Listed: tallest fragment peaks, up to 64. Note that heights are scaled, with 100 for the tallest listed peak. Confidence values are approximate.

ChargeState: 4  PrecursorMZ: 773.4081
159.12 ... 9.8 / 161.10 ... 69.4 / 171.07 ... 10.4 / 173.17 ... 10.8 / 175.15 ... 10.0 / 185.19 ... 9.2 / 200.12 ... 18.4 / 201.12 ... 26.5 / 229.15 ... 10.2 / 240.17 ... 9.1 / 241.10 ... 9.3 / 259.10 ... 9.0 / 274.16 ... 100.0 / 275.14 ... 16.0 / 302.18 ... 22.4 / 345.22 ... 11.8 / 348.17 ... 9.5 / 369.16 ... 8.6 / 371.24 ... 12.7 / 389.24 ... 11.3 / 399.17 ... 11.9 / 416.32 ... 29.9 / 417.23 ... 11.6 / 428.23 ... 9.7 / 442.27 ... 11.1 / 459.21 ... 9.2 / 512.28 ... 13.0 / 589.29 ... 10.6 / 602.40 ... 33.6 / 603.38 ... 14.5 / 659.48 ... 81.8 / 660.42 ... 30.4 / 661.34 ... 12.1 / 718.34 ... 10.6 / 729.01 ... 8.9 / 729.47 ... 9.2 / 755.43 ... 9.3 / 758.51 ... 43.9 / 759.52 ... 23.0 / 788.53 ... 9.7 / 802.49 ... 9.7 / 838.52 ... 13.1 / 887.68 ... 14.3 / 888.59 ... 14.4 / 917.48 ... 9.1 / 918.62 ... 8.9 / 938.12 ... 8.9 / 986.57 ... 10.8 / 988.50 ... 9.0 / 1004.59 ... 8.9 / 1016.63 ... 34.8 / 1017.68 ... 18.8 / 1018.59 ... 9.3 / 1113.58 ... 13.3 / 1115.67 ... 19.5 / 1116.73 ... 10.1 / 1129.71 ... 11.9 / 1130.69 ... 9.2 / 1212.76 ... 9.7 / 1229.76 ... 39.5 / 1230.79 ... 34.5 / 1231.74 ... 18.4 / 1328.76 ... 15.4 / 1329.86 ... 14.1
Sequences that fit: {"[Carbamyl]-MLTAEEKASVISLFAKVNVEEVGGEALGR": "highly likely"}
Modifications: carbamylation on the N-terminus; Elemental formula: C134H224N36O45S; Mass error: -1.1 ppm; Share of listed intensity explained: 54%; Bond coverage: 17 of 28; Measured neutral mass: 3089.603 Da
Identified fragments:
159.12 ... 9.8 (unassigned) / 161.10 ... 69.4 (unassigned) / 171.07 ... 10.4 (unassigned) / 173.17 ... 10.8 (y3++) / 175.15 ... 10.0 (b1 or y1) / 185.19 ... 9.2 (unassigned) / 200.12 ... 18.4 (unassigned) / 201.12 ... 26.5 (unassigned) / 229.15 ... 10.2 (unassigned) / 240.17 ... 9.1 (unassigned) / 241.10 ... 9.3 (unassigned) / 259.10 ... 9.0 (unassigned) / 274.16 ... 100.0 (unassigned) / 275.14 ... 16.0 (unassigned) / 302.18 ... 22.4 (unassigned) / 345.22 ... 11.8 (y3) / 348.17 ... 9.5 (unassigned) / 369.16 ... 8.6 (unassigned) / 371.24 ... 12.7 (b3-H2O) / 389.24 ... 11.3 (b3) / 399.17 ... 11.9 (unassigned) / 416.32 ... 29.9 (y4) / 417.23 ... 11.6 (y4 M+1) / 428.23 ... 9.7 (unassigned) / 442.27 ... 11.1 (b4-H2O) / 459.21 ... 9.2 (b8++) / 512.28 ... 13.0 (unassigned) / 589.29 ... 10.6 (b5) / 602.40 ... 33.6 (y6) / 603.38 ... 14.5 (y6 M+1) / 659.48 ... 81.8 (y7) / 660.42 ... 30.4 (y7 M+1) / 661.34 ... 12.1 (unassigned) / 718.34 ... 10.6 (b6) / 729.01 ... 8.9 (y14++) / 729.47 ... 9.2 (unassigned) / 755.43 ... 9.3 (unassigned) / 758.51 ... 43.9 (y8) / 759.52 ... 23.0 (y8 M+1) / 788.53 ... 9.7 (unassigned) / 802.49 ... 9.7 (unassigned) / 838.52 ... 13.1 (unassigned) / 887.68 ... 14.3 (y9) / 888.59 ... 14.4 (unassigned) / 917.48 ... 9.1 (b8) / 918.62 ... 8.9 (unassigned) / 938.12 ... 8.9 (y18++) / 986.57 ... 10.8 (b9-H2O) / 988.50 ... 9.0 (b18++) / 1004.59 ... 8.9 (b9) / 1016.63 ... 34.8 (y10) / 1017.68 ... 18.8 (y10 M+1) / 1018.59 ... 9.3 (unassigned) / 1113.58 ... 13.3 (unassigned) / 1115.67 ... 19.5 (y11) / 1116.73 ... 10.1 (y11 M+1) / 1129.71 ... 11.9 (unassigned) / 1130.69 ... 9.2 (unassigned) / 1212.76 ... 9.7 (unassigned) / 1229.76 ... 39.5 (y12) / 1230.79 ... 34.5 (y12 M+1) / 1231.74 ... 18.4 (unassigned) / 1328.76 ... 15.4 (y13) / 1329.86 ... 14.1 (y13 M+1)

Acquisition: Digestion of the proteins employed trypsin. Fragmentation = HCD. Fragment m/z values are accurate only to about 0.5.